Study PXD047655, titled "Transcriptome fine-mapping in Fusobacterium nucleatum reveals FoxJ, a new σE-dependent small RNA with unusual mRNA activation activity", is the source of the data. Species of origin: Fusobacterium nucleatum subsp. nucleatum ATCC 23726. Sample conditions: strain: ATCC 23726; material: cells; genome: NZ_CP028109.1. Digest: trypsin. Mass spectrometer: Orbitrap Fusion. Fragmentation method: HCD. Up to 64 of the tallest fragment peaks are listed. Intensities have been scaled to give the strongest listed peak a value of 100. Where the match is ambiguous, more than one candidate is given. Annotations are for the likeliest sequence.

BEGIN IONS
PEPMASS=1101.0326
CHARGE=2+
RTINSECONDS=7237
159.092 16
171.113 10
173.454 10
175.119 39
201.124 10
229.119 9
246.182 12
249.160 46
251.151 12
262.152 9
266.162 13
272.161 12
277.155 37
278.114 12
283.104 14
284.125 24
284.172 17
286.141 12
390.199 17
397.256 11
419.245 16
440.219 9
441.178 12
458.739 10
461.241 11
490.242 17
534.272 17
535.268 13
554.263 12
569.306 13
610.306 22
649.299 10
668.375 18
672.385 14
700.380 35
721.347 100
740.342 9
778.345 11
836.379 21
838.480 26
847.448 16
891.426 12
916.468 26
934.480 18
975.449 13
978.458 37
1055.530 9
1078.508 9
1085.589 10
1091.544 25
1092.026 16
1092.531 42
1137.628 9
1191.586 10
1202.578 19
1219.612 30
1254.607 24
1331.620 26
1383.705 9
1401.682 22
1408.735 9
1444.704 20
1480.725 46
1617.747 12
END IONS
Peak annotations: 159.09: immonium W, 175.12: y(1), 201.12: int. IS, 249.16: a(2), 262.15: y(2), 277.16: b(2), 278.11: int. YN, 440.22: b(3), 441.18: int. YYN, 535.27: y(4), 554.26: b(4), 610.31: y(9)^2, 721.35: y(5), 740.34: b(5), 836.38: y(6), 975.45: y(7)-NH3, 1078.51: b(8)-H2O, 1092.03: prec-H2O^2, 1092.53: prec-NH3^2, 1191.59: b(9)-H2O, 1202.58: y(9)-NH3, 1219.61: y(9), 1331.62: y(10)-NH3, 1444.70: y(11)-NH3, 1480.73: b(11)
Ranking:
1. IYYNWLENIRDWC(cam)ISR	high
Calculated monoisotopic mass: 2200.0524 Da
Precursor error: -0.8 ppm
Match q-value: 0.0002
Neutral mass: 2200.051 Da